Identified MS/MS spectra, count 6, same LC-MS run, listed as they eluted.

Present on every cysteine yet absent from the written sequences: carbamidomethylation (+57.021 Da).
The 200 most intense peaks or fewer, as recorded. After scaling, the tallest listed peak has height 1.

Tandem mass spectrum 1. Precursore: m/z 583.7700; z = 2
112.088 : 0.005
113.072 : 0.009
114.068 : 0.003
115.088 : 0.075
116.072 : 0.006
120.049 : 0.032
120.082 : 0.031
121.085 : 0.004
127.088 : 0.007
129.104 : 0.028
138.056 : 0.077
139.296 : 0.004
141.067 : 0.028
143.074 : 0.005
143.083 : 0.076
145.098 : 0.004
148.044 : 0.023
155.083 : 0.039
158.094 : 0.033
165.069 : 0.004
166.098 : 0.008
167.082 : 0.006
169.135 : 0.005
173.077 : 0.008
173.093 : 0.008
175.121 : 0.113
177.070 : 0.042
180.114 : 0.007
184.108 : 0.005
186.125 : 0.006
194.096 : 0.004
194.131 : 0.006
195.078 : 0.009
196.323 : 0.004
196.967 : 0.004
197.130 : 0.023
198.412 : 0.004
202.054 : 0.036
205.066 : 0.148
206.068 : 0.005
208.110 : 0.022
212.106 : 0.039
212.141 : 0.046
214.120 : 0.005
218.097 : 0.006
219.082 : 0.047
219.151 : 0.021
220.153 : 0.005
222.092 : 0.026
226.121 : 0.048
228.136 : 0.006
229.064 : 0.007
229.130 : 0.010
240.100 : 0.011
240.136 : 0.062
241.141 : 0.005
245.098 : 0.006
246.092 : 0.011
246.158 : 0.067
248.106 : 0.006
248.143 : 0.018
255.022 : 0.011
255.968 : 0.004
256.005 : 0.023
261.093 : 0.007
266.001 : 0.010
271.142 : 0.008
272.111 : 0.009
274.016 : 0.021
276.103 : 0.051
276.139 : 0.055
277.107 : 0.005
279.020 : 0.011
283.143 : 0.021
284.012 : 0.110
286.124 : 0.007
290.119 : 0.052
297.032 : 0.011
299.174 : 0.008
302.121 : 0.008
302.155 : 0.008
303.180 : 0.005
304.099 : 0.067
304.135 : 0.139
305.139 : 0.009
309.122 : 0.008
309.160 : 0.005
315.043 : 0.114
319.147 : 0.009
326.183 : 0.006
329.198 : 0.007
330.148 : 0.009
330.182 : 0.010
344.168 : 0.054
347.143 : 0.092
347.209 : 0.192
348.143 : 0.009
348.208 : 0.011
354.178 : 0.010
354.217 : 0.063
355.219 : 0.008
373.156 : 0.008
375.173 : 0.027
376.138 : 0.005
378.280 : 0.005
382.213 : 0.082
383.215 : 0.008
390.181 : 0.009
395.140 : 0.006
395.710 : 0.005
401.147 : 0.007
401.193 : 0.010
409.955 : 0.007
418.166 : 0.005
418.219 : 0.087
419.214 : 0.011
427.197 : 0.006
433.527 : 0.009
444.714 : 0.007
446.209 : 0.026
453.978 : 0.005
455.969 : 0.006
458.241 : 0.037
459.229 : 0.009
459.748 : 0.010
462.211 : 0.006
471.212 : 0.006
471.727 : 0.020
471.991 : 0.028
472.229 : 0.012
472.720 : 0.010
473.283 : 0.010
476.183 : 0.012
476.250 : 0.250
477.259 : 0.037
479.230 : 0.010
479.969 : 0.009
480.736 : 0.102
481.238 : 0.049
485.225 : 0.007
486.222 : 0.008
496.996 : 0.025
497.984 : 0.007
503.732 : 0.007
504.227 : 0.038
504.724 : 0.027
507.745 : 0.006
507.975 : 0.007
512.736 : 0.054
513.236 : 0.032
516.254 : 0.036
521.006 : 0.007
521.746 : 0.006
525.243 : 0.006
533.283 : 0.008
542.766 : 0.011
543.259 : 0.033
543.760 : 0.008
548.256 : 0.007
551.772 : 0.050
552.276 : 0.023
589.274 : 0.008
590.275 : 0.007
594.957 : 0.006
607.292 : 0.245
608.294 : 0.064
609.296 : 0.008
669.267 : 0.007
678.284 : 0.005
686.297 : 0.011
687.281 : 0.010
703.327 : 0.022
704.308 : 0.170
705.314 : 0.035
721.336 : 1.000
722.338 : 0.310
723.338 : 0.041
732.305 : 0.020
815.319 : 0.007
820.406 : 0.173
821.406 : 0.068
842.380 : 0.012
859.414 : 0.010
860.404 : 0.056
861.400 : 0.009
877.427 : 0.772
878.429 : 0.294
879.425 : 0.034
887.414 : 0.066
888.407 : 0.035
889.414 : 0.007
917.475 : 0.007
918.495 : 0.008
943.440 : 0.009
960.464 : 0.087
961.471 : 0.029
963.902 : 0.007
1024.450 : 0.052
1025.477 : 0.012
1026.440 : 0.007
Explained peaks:
175.121  y1 +R
246.158  y2 +A
347.209  y3 +T
476.250  y4 +E
607.292  y5 +M
721.336  y6 +N
820.406  y7 +V
877.427  y8 +G
512.736  y9^2 +M[+15.9949]
548.256  y10^2 +A
143.083  b2 +AA
290.119  b3 +M[+15.9949]
347.143  b4 +G
446.209  b5 +V
158.094  y1-NH3
229.130  y2-NH3
329.198  y3-H2O
330.182  y3-NH3
458.241  y4-H2O
459.229  y4-NH3
703.327  y6-H2O
704.308  y6-NH3
859.414  y8-H2O
860.404  y8-NH3
960.464  y9-CH4SO
480.736  y9-CH4SO^2
503.732  y9-H2O^2
504.227  y9-NH3^2
516.254  y10-CH4SO^2
226.121  b3-CH4SO
272.111  b3-H2O
283.143  b4-CH4SO
382.213  b5-CH4SO
115.088  a2
319.147  a4
551.772  parent-CH4SO^2
145.098  int. TA-CO
155.083  int. TA-H2O
173.093  int. TA
177.070  int. M[+15.9949]G-CO
186.125  int. VN-CO
205.066  int. M[+15.9949]G
214.120  int. VN
218.097  int. NM-CO
219.082  int. AM[+15.9949]
246.092  int. NM
261.093  int. ME
271.142  int. GVN
276.103  int. AM[+15.9949]G
304.135  int. M[+15.9949]GV
375.173  int. AM[+15.9949]GV
476.183  int. NMET
112.088  R-NH3 immonium
206.068  int. M[+15.9949]G iso1
277.107  int. AM[+15.9949]G iso1
305.139  int. M[+15.9949]GV iso1
348.143  b4 iso1
383.215  b5-CH4SO iso1
481.238  y9-CH4SO^2 iso1
504.724  y9-NH3^2 iso1
513.236  y9^2 iso1
552.276  parent-CH4SO^2 iso1
608.294  y5 iso1
609.296  y5 iso2
705.314  y6-NH3 iso1
722.338  y6 iso1
723.338  y6 iso2
821.406  y7 iso1
861.400  y8-NH3 iso1
878.429  y8 iso1
879.425  y8 iso2
961.471  y9-CH4SO iso1
Interpretation: AAM[+15.9949]GVNMETAR - probable
Share of listed intensity explained: 73%

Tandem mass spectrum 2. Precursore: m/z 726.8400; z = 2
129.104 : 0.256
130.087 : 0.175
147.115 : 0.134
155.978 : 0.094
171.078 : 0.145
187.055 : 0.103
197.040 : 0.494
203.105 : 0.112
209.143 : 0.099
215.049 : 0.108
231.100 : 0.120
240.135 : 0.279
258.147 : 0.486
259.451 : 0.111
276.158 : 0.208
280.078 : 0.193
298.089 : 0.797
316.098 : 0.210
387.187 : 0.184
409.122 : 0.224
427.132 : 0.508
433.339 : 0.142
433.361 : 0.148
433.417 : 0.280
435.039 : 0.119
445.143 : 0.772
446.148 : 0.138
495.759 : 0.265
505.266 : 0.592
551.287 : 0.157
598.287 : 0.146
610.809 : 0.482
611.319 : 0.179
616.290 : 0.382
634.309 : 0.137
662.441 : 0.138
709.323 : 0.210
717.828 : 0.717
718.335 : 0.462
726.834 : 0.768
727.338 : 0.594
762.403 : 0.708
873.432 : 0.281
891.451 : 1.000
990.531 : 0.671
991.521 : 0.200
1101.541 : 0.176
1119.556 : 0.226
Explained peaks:
147.115  y1 +K
276.158  y2 +E
505.266  y4 +TQ
634.309  y5 +E
762.403  y6 +K
891.451  y7 +E
990.531  y8 +V
495.759  y8^2
171.078  b1 +[+42.0106]-Q
129.104  y1-H2O
130.087  y1-NH3
258.147  y2-H2O
387.187  y3-NH3
616.290  y5-H2O
873.432  y7-H2O
203.105  int. ET-CO
231.100  int. ET
Interpretation: [+42.0106]-QEYVEKETQEK - probable
Share of listed intensity explained: 39%; Protein's organism: Homo sapiens

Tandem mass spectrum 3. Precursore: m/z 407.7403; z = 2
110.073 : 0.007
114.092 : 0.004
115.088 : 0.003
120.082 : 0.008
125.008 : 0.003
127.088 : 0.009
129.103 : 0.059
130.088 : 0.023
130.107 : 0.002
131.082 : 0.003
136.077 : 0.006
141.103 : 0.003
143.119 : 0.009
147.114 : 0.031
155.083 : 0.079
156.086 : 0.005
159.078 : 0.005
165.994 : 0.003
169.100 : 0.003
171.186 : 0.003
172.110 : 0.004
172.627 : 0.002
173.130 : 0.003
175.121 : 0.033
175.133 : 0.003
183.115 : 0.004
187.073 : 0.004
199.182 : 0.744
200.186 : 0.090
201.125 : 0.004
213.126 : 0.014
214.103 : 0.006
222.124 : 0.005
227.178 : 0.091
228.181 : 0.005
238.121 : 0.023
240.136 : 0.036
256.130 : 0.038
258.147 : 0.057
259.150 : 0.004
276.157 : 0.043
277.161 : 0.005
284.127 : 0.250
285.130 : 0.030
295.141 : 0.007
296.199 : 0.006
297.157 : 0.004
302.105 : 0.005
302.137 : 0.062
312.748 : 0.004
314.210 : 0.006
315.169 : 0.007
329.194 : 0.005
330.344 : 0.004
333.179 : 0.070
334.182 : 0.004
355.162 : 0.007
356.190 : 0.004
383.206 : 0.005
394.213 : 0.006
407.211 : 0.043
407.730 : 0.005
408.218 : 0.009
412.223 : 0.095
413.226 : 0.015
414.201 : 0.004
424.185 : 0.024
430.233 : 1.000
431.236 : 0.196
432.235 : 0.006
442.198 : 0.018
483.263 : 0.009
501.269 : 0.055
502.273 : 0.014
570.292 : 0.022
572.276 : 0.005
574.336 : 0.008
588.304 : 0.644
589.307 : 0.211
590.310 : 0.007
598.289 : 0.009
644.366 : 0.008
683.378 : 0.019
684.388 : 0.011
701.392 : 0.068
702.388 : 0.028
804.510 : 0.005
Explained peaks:
147.114  y1 +K
276.157  y2 +E
333.179  y3 +G
430.233  y4 +P
501.269  y5 +A
588.304  y6 +S
701.392  y7 +I
227.178  b2 +LI
314.210  b3 +S
129.103  y1-H2O
130.088  y1-NH3
258.147  y2-H2O
315.169  y3-H2O
412.223  y4-H2O
483.263  y5-H2O
570.292  y6-H2O
683.378  y7-H2O
296.199  b3-H2O
199.182  a2
127.088  int. PG-CO
131.082  int. SA-CO
141.103  int. AP-CO
155.083  int. PG
159.078  int. SA
169.100  int. AP
173.130  int. IS-CO
183.115  int. IS-H2O
187.073  int. GE
201.125  int. IS
238.121  int. SAP-H2O
256.130  int. SAP
284.127  int. PGE
355.162  int. APGE
130.107  y1-H2O iso1
156.086  int. PG iso1
200.186  a2 iso1
228.181  b2 iso1
259.150  y2-H2O iso1
277.161  y2 iso1
285.130  int. PGE iso1
334.182  y3 iso1
413.226  y4-H2O iso1
431.236  y4 iso1
502.273  y5 iso1
589.307  y6 iso1
590.310  y6 iso2
Interpretation: LISAPGEK - confident
Share of listed intensity explained: 90%; Protein's organism: Homo sapiens

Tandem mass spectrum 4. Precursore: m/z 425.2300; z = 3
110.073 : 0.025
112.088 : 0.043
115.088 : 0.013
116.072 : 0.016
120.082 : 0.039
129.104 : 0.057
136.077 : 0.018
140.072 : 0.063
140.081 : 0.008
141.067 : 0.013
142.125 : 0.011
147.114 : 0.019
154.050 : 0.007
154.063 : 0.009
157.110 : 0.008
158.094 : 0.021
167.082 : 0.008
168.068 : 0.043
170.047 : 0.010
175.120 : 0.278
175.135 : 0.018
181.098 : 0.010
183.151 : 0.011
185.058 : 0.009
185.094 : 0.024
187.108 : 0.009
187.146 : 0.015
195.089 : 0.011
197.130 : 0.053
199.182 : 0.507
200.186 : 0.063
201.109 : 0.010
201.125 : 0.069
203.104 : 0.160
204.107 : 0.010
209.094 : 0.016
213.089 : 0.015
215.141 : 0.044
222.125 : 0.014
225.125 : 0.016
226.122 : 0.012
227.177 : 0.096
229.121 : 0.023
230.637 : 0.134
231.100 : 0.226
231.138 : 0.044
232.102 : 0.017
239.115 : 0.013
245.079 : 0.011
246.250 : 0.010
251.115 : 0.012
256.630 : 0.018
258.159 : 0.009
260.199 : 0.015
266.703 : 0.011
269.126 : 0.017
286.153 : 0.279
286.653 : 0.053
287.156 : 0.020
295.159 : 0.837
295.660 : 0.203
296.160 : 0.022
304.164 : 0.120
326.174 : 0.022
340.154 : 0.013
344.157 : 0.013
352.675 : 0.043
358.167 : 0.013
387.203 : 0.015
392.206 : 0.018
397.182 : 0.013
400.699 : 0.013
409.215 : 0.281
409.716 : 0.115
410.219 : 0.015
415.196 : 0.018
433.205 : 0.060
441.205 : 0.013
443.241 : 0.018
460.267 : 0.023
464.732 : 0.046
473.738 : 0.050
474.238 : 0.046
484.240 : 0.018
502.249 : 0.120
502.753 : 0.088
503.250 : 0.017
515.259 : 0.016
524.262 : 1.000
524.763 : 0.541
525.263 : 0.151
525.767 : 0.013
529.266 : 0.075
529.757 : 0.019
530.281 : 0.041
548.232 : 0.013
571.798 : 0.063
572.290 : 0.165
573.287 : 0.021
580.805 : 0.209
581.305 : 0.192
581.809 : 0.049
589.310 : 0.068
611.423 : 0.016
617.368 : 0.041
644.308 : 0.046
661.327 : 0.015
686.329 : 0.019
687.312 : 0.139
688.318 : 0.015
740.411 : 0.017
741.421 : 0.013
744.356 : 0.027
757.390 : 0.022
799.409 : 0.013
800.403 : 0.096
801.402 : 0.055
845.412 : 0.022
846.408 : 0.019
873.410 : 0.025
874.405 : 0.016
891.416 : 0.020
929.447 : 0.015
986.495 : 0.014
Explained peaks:
175.120  y1 +R
304.164  y2 +E
460.267  y3 +R
230.637  y3^2
589.310  y4 +E
295.159  y4^2
352.675  y5^2 +D
409.215  y6^2 +L
473.738  y7^2 +E
524.262  y8^2 +T
580.805  y9^2 +I
227.177  b2 +II
157.110  y1-H2O
158.094  y1-NH3
286.153  y2-H2O
443.241  y3-NH3
222.125  y3-NH3^2
686.329  y5-H2O
687.312  y5-NH3
344.157  y5-NH3^2
799.409  y6-H2O
800.403  y6-NH3
400.699  y6-NH3^2
929.447  y7-NH3
464.732  y7-H2O^2
515.259  y8-H2O^2
571.798  y9-H2O^2
572.290  y9-NH3^2
199.182  a2
187.146  int. IT-CO
197.130  int. IT-H2O
201.125  int. LD-CO
203.104  int. TE-CO
213.089  int. TE-H2O
215.141  int. IT
229.121  int. LD
231.100  int. TE
245.079  int. DE
340.154  int. ELD-H2O
358.167  int. ELD
415.196  int. ERE
112.088  R-NH3 immonium
200.186  a2 iso1
204.107  int. TE-CO iso1
231.138  y3^2 iso1
232.102  int. TE iso1
287.156  y2-H2O iso1
295.660  y4^2 iso1
296.160  y4^2 iso2
409.716  y6^2 iso1
410.219  y6^2 iso2
474.238  y7^2 iso1
524.763  y8^2 iso1
525.263  y8^2 iso2
525.767  y8^2 iso3
581.305  y9^2 iso1
581.809  y9^2 iso2
688.318  y5-NH3 iso1
801.402  y6-NH3 iso1
Interpretation: IITELDERER - probable
Share of listed intensity explained: 82%; Protein's organism: Homo sapiens

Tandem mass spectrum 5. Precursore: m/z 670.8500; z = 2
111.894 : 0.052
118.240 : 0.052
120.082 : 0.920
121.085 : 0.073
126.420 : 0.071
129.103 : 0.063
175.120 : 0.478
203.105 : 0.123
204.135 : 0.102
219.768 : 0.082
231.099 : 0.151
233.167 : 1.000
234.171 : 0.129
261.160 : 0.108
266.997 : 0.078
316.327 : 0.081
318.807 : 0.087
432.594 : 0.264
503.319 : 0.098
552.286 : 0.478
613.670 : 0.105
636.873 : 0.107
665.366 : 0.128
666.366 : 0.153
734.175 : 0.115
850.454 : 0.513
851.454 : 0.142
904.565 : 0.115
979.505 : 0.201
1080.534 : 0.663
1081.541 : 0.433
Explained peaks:
175.120  y1 +R
552.286  y4 +YVD
665.366  y5 +I
850.454  y7 +GQ
979.505  y8 +E
1080.534  y9 +T
261.160  b2 +FI
233.167  a2
203.105  int. TE-CO
231.099  int. TE
120.082  F immonium
121.085  F immonium iso1
234.171  a2 iso1
851.454  y7 iso1
1081.541  y9 iso1
Interpretation: FITEGQIYVDR - confident
Share of listed intensity explained: 77%; Protein's organism: Homo sapiens

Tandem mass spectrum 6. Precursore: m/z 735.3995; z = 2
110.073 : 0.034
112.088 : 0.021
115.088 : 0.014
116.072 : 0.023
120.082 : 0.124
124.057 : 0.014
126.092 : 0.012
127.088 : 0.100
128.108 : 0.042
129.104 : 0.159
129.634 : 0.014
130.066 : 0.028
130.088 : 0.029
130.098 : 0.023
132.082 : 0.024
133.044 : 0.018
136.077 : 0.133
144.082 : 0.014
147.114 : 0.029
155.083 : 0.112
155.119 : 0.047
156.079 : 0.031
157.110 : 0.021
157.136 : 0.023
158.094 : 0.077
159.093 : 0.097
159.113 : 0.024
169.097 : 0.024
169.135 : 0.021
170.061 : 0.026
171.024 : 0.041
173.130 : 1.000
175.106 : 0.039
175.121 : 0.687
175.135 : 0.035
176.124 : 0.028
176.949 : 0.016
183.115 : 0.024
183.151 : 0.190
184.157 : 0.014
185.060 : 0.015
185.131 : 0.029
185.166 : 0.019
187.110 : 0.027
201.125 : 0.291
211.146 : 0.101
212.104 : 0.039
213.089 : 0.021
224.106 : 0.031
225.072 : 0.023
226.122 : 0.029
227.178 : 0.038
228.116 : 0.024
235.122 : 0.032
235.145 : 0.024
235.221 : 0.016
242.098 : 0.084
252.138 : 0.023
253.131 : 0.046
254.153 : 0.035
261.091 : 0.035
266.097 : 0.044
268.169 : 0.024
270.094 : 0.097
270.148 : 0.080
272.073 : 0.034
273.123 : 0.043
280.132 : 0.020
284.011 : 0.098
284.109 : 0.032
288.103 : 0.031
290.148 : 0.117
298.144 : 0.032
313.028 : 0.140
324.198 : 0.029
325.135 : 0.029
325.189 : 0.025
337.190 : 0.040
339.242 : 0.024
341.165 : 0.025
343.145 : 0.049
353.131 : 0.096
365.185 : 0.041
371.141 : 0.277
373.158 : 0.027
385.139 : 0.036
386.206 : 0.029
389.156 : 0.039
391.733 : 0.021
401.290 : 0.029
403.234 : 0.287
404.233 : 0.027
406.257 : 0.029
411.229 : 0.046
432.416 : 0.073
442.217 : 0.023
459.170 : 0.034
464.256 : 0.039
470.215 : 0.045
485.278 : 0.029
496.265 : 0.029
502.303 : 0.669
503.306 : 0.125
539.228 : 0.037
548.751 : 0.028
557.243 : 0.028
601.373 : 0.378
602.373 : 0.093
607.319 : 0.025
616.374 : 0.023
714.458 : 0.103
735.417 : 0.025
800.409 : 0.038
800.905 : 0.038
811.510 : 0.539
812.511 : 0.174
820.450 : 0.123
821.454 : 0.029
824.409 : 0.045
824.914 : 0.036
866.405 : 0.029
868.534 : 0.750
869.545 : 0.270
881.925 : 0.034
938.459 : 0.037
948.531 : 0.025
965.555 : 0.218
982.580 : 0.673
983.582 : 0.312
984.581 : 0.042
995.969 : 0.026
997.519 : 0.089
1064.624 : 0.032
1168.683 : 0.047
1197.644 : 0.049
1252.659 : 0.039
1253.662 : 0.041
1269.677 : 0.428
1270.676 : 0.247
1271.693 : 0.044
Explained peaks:
175.121  y1 +R
290.148  y2 +D
403.234  y3 +L
502.303  y4 +V
601.373  y5 +V
714.458  y6 +L
811.510  y7 +P
406.257  y7^2
868.534  y8 +G
982.580  y9 +N
1168.683  y11 +SV
389.156  b3 +[+42.0106]-VCS
157.110  y1-H2O
158.094  y1-NH3
273.123  y2-NH3
386.206  y3-NH3
485.278  y4-NH3
965.555  y9-NH3
1064.624  y10-NH3
284.109  b2-H2O
371.141  b3-H2O
470.215  b4-H2O
127.088  int. GP-CO
155.083  int. GP
159.113  int. SV-CO
169.097  int. SV-H2O
183.151  int. PL-CO
187.110  int. SV
211.146  int. PL
268.169  int. GPL
112.088  R-NH3 immonium
133.044  C(cam) immonium
176.124  y1 iso1
404.233  y3 iso1
503.306  y4 iso1
602.373  y5 iso1
812.511  y7 iso1
869.545  y8 iso1
983.582  y9 iso1
984.581  y9 iso2
Interpretation: [+42.0106]-VCSVNGPLVVLDR - confident
Share of listed intensity explained: 54%; Protein's organism: Homo sapiens

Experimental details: The origin of the sample is Homo sapiens. Fragmentation was done with HCD.